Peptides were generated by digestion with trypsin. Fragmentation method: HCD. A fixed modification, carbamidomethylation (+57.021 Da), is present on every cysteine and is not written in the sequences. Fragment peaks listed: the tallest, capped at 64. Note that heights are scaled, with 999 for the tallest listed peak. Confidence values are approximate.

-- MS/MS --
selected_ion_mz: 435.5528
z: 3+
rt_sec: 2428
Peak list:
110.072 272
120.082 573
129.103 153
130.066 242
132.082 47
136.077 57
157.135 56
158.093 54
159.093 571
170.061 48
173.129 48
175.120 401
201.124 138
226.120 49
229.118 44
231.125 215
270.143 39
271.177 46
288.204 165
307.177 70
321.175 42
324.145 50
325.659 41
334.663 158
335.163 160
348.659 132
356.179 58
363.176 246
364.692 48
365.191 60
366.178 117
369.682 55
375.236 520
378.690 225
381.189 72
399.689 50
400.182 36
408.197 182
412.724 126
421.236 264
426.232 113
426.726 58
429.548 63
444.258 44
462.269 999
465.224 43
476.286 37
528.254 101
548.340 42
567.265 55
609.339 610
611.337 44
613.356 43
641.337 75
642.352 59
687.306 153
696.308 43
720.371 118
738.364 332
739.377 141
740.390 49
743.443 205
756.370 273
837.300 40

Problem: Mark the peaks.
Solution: 175.120 y_1 +R | 288.204 y_2 +L | 375.236 y_3 +S | 462.269 y_4 +S | 609.339 y_5 +F | 381.189 b_3 +DKH | 567.265 b_4 +W | 696.308 b_5 +E | 348.659 b_5^2 | 158.093 y_1-17 | 271.177 y_2-17 | 444.258 y_4-18 | 720.371 y_6-18 | 226.120 b_2-18 | 363.176 b_3-18 | 429.548 precursor-18^3 | 173.129 int SL-28 | 201.124 int SL | 324.145 int HW | 110.072 imm H | 120.082 imm F | 159.093 imm W

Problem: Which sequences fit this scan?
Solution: DKHWEFSSLR
P(correct): 0.99

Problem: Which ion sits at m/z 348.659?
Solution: m/z 348.659 corresponds to b_5^2, i.e. the first 5 residues (DKHWE), charge 2+.

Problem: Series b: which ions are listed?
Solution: b3, b4 and b5.

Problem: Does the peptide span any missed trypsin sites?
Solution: 1, C-terminal to K2.